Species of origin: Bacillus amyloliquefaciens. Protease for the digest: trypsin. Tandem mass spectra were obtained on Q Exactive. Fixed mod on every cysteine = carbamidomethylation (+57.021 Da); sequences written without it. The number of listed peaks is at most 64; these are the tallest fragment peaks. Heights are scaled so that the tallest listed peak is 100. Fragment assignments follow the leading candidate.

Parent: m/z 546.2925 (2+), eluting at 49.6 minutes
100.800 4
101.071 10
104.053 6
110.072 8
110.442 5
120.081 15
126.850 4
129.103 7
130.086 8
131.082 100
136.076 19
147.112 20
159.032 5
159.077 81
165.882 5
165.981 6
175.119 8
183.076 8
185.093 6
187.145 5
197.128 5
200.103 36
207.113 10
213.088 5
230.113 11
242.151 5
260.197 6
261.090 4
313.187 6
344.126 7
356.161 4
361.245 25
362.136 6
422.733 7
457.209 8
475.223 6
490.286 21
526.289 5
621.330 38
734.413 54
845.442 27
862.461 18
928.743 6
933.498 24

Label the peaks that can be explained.
- Q immonium, 101.07
- M immonium, 104.05
- y1-H2O, 129.10
- y1-NH3, 130.09
- a2, 131.08
- y1, 147.11
- b2, 159.08
- int. AQ, 200.10
- b3, 230.11
- int. QL, 242.15
- y2, 260.20
- int. ME, 261.09
- int. AQL, 313.19
- int. MET-H2O, 344.13
- y3, 361.25
- int. MET, 362.14
- y7-H2O(2+), 422.73
- int. LMET, 475.22
- y4, 490.29
- y5, 621.33
- y6, 734.41
- y7-NH3, 845.44
- y7, 862.46
- y8, 933.50

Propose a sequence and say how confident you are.
SAAQLMETIK
Posterior probability: 0.99

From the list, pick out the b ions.
b2 and b3.